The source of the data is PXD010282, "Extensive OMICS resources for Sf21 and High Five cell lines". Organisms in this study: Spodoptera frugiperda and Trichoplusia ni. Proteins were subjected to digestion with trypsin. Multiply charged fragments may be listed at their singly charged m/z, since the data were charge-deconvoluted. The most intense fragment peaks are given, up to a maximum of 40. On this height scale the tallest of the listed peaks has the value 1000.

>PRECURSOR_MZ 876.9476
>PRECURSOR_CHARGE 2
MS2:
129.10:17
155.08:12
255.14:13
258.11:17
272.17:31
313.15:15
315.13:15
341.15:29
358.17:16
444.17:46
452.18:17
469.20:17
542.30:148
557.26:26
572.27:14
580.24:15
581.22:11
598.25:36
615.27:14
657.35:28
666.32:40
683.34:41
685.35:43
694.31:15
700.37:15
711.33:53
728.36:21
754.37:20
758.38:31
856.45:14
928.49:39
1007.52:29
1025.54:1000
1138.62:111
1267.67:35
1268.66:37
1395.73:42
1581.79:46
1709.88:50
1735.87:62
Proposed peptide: (carb)-KGEQEIPGLTDGNVPR (prob. 90%)
Monoisotopic mass: 1751.8802 Da | Intensity explained: 80% | Backbone bonds with an ion: 9 of 15 | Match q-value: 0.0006 | Order not fixed by the main ion series: G2-E3, G8-L9, T10-D11, G12-V14, P15-R16
Peaks accounted for: {"internal PG": 155.08, "y2-NH3": 255.14, "internal EQ": 258.11, "y2": 272.17, "b3-NH3": 341.15, "b3": 358.17, "internal GEQE": 444.17, "b4-NH3": 469.20, "y5": 542.30, "b5-NH3": 598.25, "b5": 615.27, "a6": 700.37, "b6-NH3": 711.33, "b6": 728.36, "y14-NH3++": 754.37, "y7": 758.38, "y9": 928.49, "y10-H2O": 1007.52, "y10": 1025.54, "y11": 1138.62, "y12": 1267.67, "y13": 1395.73, "y15": 1581.79}